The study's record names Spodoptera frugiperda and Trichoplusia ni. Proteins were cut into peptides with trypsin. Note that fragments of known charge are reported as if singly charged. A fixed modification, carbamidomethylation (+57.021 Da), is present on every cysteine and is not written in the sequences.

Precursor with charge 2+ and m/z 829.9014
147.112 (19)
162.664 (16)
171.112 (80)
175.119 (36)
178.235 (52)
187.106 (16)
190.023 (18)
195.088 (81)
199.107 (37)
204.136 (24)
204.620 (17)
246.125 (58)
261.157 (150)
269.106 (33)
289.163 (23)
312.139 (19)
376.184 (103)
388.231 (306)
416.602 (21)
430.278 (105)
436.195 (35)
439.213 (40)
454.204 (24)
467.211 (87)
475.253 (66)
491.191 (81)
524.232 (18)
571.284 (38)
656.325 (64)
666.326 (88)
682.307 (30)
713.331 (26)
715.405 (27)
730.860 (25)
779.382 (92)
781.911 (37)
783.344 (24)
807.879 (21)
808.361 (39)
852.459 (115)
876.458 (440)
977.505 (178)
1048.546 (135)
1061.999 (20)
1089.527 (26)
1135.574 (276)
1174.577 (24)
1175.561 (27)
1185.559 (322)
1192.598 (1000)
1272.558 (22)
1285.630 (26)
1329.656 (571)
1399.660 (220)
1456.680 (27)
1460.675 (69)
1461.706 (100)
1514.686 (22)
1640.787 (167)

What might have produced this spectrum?
TPMHGSATPIYDVGGR (very strong)

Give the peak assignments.
1192.598 -> y12 | 1329.656 -> y13 | 876.458 -> y8 | 388.231 -> y4 | 1135.574 -> y11 | 977.505 -> y9 | 1048.546 -> y10 | 779.382 -> y15 2+ | 666.326 -> y6 | 467.211 -> b4 | 195.088 -> internal-HG | 171.112 -> a2 | 1460.675 -> y14 | 475.253 -> internal-TPIY | 656.325 -> y13-H2O 2+ | 439.213 -> a4 | 199.107 -> b2 | 175.119 -> y1 | 269.106 -> internal-MH | 682.307 -> b7 | 1175.561 -> y12-NH3 | 730.860 -> y14 2+ | 783.344 -> b8 | 1174.577 -> y12-H2O | 289.163 -> y3 | 312.139 -> b3-H2O | 524.232 -> b5

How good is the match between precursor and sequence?
The mass error is 0.0 ppm, as the calculated m/z is 829.9014.